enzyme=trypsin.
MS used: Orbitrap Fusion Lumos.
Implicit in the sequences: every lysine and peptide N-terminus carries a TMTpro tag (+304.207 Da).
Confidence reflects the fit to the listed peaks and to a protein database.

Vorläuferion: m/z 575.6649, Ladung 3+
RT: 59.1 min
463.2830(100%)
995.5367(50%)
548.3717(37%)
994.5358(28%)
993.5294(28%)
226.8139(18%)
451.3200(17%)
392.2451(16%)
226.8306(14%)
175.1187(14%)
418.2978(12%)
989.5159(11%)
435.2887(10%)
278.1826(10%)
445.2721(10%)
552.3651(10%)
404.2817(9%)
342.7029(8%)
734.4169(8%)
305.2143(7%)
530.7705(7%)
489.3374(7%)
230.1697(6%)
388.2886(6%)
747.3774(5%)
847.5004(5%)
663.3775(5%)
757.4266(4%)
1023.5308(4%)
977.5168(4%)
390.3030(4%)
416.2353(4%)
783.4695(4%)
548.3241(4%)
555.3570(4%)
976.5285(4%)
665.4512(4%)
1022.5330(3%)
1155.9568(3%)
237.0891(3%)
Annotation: 451.32 y1 | 552.37 y2 | 665.45 y3 | 418.30 b1 | 555.36 b2 | 278.18 b2++ | 342.70 b3++ | 416.24 b4++ | 530.77 b7++ | 390.30 a1 | 305.21 tag ion
Possible peptides:
1) LHEFGGDITK	confident, 99%
Elemental formula: C66[13C]14H127N15[15N]4O22 | Monoisotopic mass: 1723.9754 Da | Mass error: -1.5 ppm | Bonds covered: 7 of 9 | Stretches of unproven order: G5-D7
Likely co-fragmented peptide: VMQALER/2 at m/z 575.83, with 175.12 y1 | 663.38 b3 | 734.42 b4 | 747.38 y6 | 847.50 b5